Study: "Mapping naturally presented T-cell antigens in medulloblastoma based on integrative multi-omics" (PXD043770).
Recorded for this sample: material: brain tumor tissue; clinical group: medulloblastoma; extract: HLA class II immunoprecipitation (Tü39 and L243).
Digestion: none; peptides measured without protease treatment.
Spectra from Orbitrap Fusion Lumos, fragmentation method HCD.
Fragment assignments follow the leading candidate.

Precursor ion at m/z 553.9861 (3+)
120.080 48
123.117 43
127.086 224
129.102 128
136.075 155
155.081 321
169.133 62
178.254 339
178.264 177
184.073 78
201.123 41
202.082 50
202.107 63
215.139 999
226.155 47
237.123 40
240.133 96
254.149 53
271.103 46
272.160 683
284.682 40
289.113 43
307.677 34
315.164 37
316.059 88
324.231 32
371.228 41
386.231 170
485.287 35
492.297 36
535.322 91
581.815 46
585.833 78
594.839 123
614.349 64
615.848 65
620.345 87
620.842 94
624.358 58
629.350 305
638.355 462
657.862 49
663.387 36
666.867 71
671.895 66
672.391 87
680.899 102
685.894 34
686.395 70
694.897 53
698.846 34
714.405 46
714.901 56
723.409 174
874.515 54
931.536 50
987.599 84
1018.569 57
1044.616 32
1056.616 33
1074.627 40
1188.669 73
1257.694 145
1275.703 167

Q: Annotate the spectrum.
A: 215.139 (y_2) | 272.160 (y_3) | 371.228 (b_3) | 874.515 (b_7) | 987.599 (b_8) | 1074.627 (b_9) | 1188.669 (b_10) | 594.839 (b_10++) | 1275.703 (b_11) | 638.355 (b_11++) | 694.897 (b_12++) | 723.409 (b_13++) | 254.149 (y_3-H2O) | 240.133 (b_2-H2O) | 1056.616 (b_9-H2O) | 585.833 (b_10-H2O++) | 1257.694 (b_11-H2O) | 629.350 (b_11-H2O++) | 685.894 (b_12-H2O++) | 714.405 (b_13-H2O++) | 714.901 (b_13-NH3++) | 127.086 (internal-GP-CO) | 155.081 (internal-GP) | 184.073 (internal-SN-H2O) | 201.123 (internal-LS) | 202.082 (internal-SN) | 271.103 (internal-SNS-H2O) | 289.113 (internal-SNS) | 315.164 (internal-LSN) | 136.075 (imm. Y)

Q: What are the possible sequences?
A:
1. EKILRYALSNSIGPV (high)

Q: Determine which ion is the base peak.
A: The ion y_2 gives the peak at m/z 215.139; it corresponds to the last 2 residues (PV), charge 1+.

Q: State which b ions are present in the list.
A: b3, b7, b8, b9, b10, b11, b12 and b13.